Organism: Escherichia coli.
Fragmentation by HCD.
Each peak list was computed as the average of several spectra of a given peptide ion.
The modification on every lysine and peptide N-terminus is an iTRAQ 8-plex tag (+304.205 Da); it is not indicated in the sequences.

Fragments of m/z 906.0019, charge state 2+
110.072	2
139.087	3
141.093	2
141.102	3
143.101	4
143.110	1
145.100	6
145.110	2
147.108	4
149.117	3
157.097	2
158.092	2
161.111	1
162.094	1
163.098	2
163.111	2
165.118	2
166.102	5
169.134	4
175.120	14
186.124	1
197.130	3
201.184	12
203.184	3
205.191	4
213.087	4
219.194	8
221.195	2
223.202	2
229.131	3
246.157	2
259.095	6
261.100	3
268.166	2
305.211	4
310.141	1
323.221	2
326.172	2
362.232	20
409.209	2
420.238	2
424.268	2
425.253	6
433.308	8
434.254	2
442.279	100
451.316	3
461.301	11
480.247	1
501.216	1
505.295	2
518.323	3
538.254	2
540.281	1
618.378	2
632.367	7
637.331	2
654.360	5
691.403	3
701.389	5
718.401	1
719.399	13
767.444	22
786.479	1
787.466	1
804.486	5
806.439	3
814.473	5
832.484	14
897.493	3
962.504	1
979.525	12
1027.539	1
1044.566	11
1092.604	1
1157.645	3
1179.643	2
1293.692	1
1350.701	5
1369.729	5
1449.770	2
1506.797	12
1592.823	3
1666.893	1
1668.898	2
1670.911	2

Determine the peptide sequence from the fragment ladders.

A precursor at m/z 906.0019 with charge 2+ means a neutral mass of 1809.989 Da.

y series, C-terminal end first, starting from the mass of water plus a proton (19.018):
y1 175.120: +156.102 = R
y2 246.157: +71.037 = A
y4 442.279: +196.122 = maybe P + V; order not shown
y6 654.360: +212.081 = maybe D + P; order not shown
y7 767.444: +113.084 = L/I
y9 979.525: +212.081 = maybe D + P; order not shown
y10 1092.604: +113.079 = L/I
y11 1179.643: +87.039 = S
y12 1293.692: +114.049 = N
y13 1350.701: +57.009 = G
y14 1449.770: +99.069 = V
From the final y ion to the full peptide (MH+): 361.23 = G with the terminal +304.21

Here is the b series, read from the N-terminus and starting from a proton (1.007):
b1 362.232: +361.225 = G with the terminal +304.21
b2 461.301: +99.069 = V
b3 518.323: +57.022 = G
b4 632.367: +114.044 = N
b5 719.399: +87.032 = S
b6 832.484: +113.085 = L/I
b8 1044.566: +212.082 = maybe D + P; order not shown
b9 1157.645: +113.079 = L/I
b11 1369.729: +212.084 = maybe D + P; order not shown

What the steps support is GVGNSL[gap 212.082]L[gap 212.084][gap 196.122]AR; they leave the rest open. L = Leu or Ile.

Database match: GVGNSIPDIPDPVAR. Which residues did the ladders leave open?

212.082 Da is PD, whose residues add up to 212.080.
212.084 Da is PD, whose residues add up to 212.080.
196.122 Da is PV, whose residues add up to 196.121.
The whole peptide comes to 1809.989 Da, against 1809.989 measured.

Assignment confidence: firm
Matched peaks:
y1: 175.120
y2: 246.157
y4: 442.279
y6: 654.360
y7: 767.444
y9: 979.525
y10: 1092.604
y11: 1179.643
y12: 1293.692
y13: 1350.701
y14: 1449.770
b1: 362.232
b2: 461.301
b3: 518.323
b4: 632.367
b5: 719.399
b6: 832.484
b8: 1044.566
b9: 1157.645
b11: 1369.729
y1-NH3: 158.092
y2-NH3: 229.131
y4-H2O: 424.268
y4-NH3: 425.253
y5-NH3: 540.281
y6-NH3: 637.331
y9-NH3: 962.504
b5-H2O: 701.389
b6-H2O: 814.473
b8-NH3: 1027.539
a2: 433.308
a5: 691.403
a6: 804.486
prec-NH3 2+: 897.493
int VG: 157.097
int PV-CO: 169.134
int PV: 197.130
int PD: 213.087
int PVA: 268.166
int PDP: 310.141
int IPD: 326.172
int PDPV: 409.209
int PDPVA: 480.247
int PDIPD: 538.254
cleaved tag: 305.211